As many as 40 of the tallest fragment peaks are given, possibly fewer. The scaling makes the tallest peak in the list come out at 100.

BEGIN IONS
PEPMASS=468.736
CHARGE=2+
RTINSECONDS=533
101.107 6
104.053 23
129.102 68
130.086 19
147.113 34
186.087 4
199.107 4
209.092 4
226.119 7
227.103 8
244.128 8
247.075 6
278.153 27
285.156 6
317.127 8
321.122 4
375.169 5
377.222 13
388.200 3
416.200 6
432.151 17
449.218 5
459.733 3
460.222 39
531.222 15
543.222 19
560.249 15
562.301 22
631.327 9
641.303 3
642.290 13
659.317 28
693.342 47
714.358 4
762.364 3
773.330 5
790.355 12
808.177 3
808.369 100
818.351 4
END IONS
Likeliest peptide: KDMGQVMK (confidence 99%)
Modifications: none; Calculated mass: 935.4569 Da; Share of listed intensity explained: 92%; Bond coverage: 6 of 7; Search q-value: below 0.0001; Protein match: GatB/YqeY domain protein (Amuc_0067, B2ULC3); Protein positions: 127-134; Order not fixed by the main ion series: G4-Q5
Identified fragments: 101.11 is a1; 104.05 is immonium M; 129.10 is y1-H2O; 130.09 is y1-NH3; 147.11 is y1; 186.09 is int. GQ; 226.12 is b2-H2O; 227.10 is b2-NH3; 244.13 is b2; 247.08 is int. DM; 278.15 is y2; 285.16 is int. GQV; 317.13 is int. MGQ; 375.17 is b3; 377.22 is y3; 432.15 is int. DMGQ; 459.73 is precursor-H2O++; 460.22 is precursor-NH3++; 543.22 is b5-NH3; 560.25 is b5; 562.30 is y5; 631.33 is a6; 641.30 is b6-H2O; 642.29 is b6-NH3; 659.32 is b6; 693.34 is y6; 762.36 is a7; 773.33 is b7-NH3; 790.36 is b7; 808.37 is y7

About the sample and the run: Sample species: Akkermansia muciniphila ATCC BAA-835. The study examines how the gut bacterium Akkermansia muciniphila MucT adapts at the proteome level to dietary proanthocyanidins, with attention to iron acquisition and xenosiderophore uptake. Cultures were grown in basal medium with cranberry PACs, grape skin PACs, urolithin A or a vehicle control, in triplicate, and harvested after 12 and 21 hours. Experimental condition: strain: MucT (ATCC BAA-835); material: cells; medium: basal medium; treatment: vehicle control; time: 21 h. Proteolytic enzyme: trypsin. Which instrument and fragmentation? Orbitrap Exploris 480 and HCD.